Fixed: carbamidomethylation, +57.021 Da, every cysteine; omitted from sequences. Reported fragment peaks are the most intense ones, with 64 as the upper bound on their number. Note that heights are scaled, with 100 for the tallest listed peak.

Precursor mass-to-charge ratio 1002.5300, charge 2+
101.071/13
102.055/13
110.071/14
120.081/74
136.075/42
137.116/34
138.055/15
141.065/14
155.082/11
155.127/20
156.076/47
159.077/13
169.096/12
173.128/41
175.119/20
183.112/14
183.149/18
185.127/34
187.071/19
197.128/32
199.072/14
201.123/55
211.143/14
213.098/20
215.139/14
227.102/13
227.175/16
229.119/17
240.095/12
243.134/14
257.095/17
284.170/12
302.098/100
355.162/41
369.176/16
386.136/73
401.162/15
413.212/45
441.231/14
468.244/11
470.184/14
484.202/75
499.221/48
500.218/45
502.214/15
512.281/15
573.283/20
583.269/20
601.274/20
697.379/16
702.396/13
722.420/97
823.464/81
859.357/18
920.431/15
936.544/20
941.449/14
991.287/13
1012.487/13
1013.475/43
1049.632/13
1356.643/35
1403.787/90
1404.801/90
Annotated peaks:
mz,ion
302.098,int(N[Deamidated]AD)
722.420,y7
1404.801,y13 isotope
1403.787,y13
823.464,y8
484.202,b5-H2O
201.123,b2
156.076,y1
413.212,y4
355.162,int(PEQ)
173.128,a2
213.098,y2
583.269,b6-H2O
936.544,y9
369.176,b4-H2O
502.214,b5
512.281,y5
110.071,imm(H)
183.112,b2-H2O
102.055,imm(E)
101.071,imm(Q)
702.396,y13^2+
1049.632,y10
468.244,int(PEQL)
Peptide: SLN[Deamidated]ADVPEQLITPLVSLGH [0.99]
Modifications: deamidation on N3
Molecular formula: C89H146N22O30
Error: -6.0 ppm
Matched intensity: 51%
Bonds covered: 11 of 18
Species: Homo sapiens

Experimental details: The biological source of the sample is Homo sapiens. Conditions of this sample: material: formalin-fixed paraffin-embedded tumor tissue; clinical group: diffuse large B-cell lymphoma; mixed: patient tumor and super-SILAC cell line standard; extract: tryptic peptides, strong anion exchange fractionation. Frag. method: HCD.